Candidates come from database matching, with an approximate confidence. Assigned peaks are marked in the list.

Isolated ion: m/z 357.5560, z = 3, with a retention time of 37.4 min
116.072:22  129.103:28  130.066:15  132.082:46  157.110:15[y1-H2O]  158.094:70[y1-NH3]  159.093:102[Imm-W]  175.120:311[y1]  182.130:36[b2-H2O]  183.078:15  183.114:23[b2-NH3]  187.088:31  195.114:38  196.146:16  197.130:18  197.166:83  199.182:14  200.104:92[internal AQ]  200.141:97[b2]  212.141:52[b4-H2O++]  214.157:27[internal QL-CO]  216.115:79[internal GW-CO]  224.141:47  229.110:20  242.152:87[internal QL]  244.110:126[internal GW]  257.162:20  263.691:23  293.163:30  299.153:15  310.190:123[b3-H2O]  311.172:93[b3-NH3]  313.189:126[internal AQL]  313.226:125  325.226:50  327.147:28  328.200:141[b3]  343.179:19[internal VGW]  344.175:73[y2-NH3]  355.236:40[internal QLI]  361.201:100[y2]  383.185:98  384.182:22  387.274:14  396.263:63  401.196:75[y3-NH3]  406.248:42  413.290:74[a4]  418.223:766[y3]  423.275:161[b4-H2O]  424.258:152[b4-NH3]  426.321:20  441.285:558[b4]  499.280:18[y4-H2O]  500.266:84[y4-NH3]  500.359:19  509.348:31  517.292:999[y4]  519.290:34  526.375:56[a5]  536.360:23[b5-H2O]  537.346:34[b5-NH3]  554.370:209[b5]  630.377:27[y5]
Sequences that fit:
- KAQLIVGWR (almost certain)
Formula: C50H83N15O11
Monoisotopic mass: 1069.6396 Da
Matched intensity: 83%
Backbone bonds with an ion: 7 of 8
Observed mass: 1069.646 Da
Stretches of unproven order: K1-A2

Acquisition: The sample analysed here came from Homo sapiens. Enzyme: trypsin. Dissociation method: HCD.